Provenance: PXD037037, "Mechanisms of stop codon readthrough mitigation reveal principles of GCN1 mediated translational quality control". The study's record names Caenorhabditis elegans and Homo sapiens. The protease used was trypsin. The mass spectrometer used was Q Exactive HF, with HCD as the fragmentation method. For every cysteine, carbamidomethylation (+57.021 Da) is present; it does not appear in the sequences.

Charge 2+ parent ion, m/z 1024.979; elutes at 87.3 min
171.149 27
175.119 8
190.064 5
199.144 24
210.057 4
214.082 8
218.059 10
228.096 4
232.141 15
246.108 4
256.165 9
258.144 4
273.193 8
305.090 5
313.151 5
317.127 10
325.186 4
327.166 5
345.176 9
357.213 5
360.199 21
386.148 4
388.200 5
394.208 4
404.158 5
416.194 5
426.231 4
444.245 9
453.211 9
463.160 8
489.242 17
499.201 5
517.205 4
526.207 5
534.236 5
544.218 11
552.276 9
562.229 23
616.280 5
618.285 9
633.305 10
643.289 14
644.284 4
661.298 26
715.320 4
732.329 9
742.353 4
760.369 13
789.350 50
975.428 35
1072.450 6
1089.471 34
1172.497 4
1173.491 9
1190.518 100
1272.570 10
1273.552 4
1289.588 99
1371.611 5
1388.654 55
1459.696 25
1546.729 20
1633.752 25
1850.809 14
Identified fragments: y10 at 1190.52 | y11 at 1289.59 | y12 at 1388.65 | y7 at 789.35 | y8 at 975.43 | y9 at 1089.47 | a2 at 171.15 | b7 at 661.30 | y13 at 1459.70 | y15 at 1633.75 | b2 at 199.14 | y3 at 360.20 | y14 at 1546.73 | y4 at 489.24 | y2 at 232.14 | y17 at 1850.81 | b7-H2O at 643.29 | b8 at 760.37 | internal VGC at 317.13 | y11-NH3 at 1272.57 | internal GC at 218.06 | a7 at 633.31 | y10-NH3 at 1173.49 | b3 at 256.17 | internal SSAV at 345.18 | y5 at 618.29 | y6 at 732.33 | y1 at 175.12 | y9-NH3 at 1072.45 | b4 at 416.19 | internal VGCS at 404.16 | a4 at 388.20 | internal GC-CO at 190.06 | internal GCS at 305.09 | internal SAVV at 357.21 | internal SAV at 258.14 | internal SSA at 246.11 | b8-H2O at 742.35 | internal SSA-H2O at 228.10
Putative peptide: VVGCSSAVVTNWGNEEQGR - 99%
PTMs: only the fixed ones
Cleavages seen: 17 of 18
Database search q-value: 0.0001
Source protein: Small ribosomal subunit protein eS12 (rps-12, P49196)
Taxon: Caenorhabditis elegans
Measured neutral mass: 2047.943 Da